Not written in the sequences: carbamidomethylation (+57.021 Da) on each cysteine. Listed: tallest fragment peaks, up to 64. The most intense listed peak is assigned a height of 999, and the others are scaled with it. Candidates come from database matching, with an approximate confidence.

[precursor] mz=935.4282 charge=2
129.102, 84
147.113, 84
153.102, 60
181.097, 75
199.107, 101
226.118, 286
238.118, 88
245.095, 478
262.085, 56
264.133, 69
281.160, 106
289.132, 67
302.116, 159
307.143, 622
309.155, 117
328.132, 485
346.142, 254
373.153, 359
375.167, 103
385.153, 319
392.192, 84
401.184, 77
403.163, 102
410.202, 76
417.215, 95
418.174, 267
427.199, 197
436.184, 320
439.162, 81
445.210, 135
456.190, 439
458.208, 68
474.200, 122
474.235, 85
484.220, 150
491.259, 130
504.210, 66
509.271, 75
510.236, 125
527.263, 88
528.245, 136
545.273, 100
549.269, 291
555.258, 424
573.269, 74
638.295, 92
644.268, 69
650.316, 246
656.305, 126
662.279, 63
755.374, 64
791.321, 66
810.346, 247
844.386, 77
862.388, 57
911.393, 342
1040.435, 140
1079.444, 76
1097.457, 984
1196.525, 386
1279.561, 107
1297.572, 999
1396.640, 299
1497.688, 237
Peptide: AGPM[Oxidation]TVTVGETCTLECK - confident
PTMs: oxidation on M4; Elemental formula: C75H128N20O29S3; Monoisotopic mass: 1868.8318 Da; Precursor error: +5.4 ppm; Share of listed intensity explained: 82%; Source protein: Titin (TTN, Q8WZ42); Position in protein: 6637-6653; Neutral mass: 1868.842 Da; Residues the ladder does not order: A1-P3
Explained peaks: y1-H2O+ at 129.102, y1+ at 147.113, b3+ at 226.118, int PM[Oxidation] at 245.095, int TC at 262.085, y2-H2O+ at 289.132, int GPM[Oxidation] at 302.116, y2+ at 307.143, b4-CH4SO+ at 309.155, int PM[Oxidation]T-H2O at 328.132, int PM[Oxidation]T at 346.142, b4+ at 373.153, int CTL at 375.167, int LEC-H2O at 385.153, int LEC at 403.163, b5-CH4SO+ at 410.202, y3-H2O+ at 418.174, y3+ at 436.184, int PM[Oxidation]TV at 445.210, b5-H2O+ at 456.190, b5+ at 474.200, int CTLE at 504.210, b6-CH4SO+ at 509.271, a6+ at 545.273, y4+ at 549.269, b6-H2O+ at 555.258, b6+ at 573.269, y5+ at 650.316, b7-H2O+ at 656.305, b8-H2O+ at 755.374, y6+ at 810.346, y15-H2O++ at 862.388, y7+ at 911.393, y8+ at 1040.435, y9-H2O+ at 1079.444, y9+ at 1097.457, y10+ at 1196.525, y11-H2O+ at 1279.561, y11+ at 1297.572, y12+ at 1396.640, y13+ at 1497.688

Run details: The sample was obtained from Homo sapiens. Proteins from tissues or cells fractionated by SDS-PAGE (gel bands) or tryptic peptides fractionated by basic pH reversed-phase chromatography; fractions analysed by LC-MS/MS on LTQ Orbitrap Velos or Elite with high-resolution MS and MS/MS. Sample details: clinical group: histologically normal; time: fetal; material: heart; extract: basic reversed-phase peptide fractionation; method: basic reversed-phase fractionation, LTQ Orbitrap Elite; fraction: 23. For digestion, trypsin was used. Fragmentation method: HCD.